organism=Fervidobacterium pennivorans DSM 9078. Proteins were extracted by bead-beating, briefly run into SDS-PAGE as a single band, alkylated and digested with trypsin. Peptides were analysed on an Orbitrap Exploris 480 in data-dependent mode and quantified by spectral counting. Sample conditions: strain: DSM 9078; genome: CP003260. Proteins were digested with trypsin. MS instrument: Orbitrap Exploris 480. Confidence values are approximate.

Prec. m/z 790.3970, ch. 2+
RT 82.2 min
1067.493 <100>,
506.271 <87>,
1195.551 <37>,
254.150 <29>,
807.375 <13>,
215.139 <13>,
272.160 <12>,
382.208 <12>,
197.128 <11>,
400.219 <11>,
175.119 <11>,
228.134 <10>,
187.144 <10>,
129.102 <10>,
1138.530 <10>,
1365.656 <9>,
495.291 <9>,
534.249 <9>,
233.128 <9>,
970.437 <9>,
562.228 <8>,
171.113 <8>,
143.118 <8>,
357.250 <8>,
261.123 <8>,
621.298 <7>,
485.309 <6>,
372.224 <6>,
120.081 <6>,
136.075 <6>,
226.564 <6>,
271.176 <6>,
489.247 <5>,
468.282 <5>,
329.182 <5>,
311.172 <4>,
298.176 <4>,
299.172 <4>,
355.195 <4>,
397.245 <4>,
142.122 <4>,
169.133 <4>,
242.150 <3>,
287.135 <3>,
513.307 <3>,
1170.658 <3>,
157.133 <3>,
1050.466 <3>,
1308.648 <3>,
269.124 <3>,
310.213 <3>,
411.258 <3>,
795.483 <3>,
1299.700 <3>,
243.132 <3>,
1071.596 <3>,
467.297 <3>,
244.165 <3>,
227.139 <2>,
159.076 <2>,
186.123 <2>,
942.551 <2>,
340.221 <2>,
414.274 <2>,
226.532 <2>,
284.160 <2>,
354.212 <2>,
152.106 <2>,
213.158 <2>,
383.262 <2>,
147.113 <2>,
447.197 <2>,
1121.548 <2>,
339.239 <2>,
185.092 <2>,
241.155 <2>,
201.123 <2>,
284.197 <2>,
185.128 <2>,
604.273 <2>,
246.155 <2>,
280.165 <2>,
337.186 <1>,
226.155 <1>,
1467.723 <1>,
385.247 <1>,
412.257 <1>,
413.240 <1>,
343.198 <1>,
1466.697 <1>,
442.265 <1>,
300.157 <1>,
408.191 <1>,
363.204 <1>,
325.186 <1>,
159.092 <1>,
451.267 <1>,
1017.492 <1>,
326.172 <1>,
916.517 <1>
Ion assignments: 175.119 y1 | 246.155 y2 | 506.271 y4 | 621.298 y5 | 807.375 y6 | 970.437 y7 | 1067.493 y8 | 534.249 y8^2+ | 1138.530 y9 | 1195.551 y10 | 1365.656 y12 | 1466.697 y13 | 215.139 b2 | 272.160 b3 | 385.247 b4 | 442.265 b5 | 513.307 b6 | 489.247 y4-17 | 604.273 y5-17 | 1050.466 y8-17 | 197.128 b2-18 | 254.150 b3-18 | 495.291 b6-18 | 187.144 a2 | 244.165 a3 | 357.250 a4 | 414.274 a5 | 485.309 a6 | 143.118 int. GL-28 | 159.076 int. TG | 171.113 int. GL | 228.134 int. GLG | 233.128 int. PY-28 | 242.150 int. LGA | 261.123 int. PY | 299.172 int. GLGA | 329.182 int. TGLG | 562.228 int. PYWD | 136.075 Y immonium | 159.092 W immonium
First choice: LTGLGAPYWDPYAR
Match confidence: 0.99
PTMs: none | Precursor mass error: -2.3 ppm | Matched intensity: 73% | Backbone bonds with an ion: 12 of 13 | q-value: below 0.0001 | Protein match: ATP:glycerol 3-phosphotransferase (Ferpe_0208, H9UA16) | Species: Fervidobacterium pennivorans | Peptide ends: one end was not made by the enzyme